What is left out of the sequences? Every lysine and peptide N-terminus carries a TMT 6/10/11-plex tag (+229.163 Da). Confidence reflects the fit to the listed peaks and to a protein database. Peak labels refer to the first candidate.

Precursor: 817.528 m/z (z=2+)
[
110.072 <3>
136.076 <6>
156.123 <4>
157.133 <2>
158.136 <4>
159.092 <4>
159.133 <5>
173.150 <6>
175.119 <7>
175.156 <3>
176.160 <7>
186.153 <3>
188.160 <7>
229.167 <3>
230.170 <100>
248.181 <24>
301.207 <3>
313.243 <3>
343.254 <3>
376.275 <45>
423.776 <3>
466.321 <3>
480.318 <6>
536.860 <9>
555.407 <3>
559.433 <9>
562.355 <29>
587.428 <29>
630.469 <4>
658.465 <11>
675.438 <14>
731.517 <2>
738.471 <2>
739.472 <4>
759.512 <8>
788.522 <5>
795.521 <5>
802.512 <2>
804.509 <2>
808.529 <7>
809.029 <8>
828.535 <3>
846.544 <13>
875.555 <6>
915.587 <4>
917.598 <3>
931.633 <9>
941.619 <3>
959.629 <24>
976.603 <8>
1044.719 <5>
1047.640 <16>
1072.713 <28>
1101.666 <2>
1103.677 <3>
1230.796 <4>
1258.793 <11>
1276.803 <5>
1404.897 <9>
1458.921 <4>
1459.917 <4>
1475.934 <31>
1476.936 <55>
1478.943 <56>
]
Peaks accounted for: {"y1 +K": 376.275, "y2 +W": 562.355, "y3 +L": 675.438, "y4 +L": 788.522, "y5 +S": 875.555, "y6 +T": 976.603, "y7 +A": 1047.640, "b1 +K": 587.428, "b2 +A": 658.465, "b3 +T": 759.512, "b4 +S": 846.544, "b4 2+": 423.776, "b5 +L": 959.629, "b5 2+": 480.318, "b6 +L": 1072.713, "b6 2+": 536.860, "b7 +W": 1258.793, "b4-H2O": 828.535, "b5-H2O": 941.619, "a1": 559.433, "a2": 630.469, "a3": 731.517, "a5": 931.633, "a6": 1044.719, "a7": 1230.796, "parent-H2O 2+": 808.529, "immonium W": 159.092, "cleaved tag": 230.170, "parent-H2O 2+ isotope": 809.029}
Peptide candidates:
1) KATSLLWK	near certain
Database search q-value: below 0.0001 | Source protein: Carboxylic ester hydrolase (LOC100051065, A0A3Q2LAR7) | Taxon: Equus caballus | Observed mass: 1633.041 Da | Order taken from the database: none

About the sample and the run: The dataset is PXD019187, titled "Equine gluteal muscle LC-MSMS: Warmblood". Sample source (organism): Equus caballus. The sample: strain: Warmblood; material: gluteus medius muscle; mixed groups: myofibrillar myopathy and control horses in one TMT10 set; extract: RIPA buffer protein extract, tryptic peptides. The proteins were cleaved with trypsin. Data were collected on Q Exactive HF.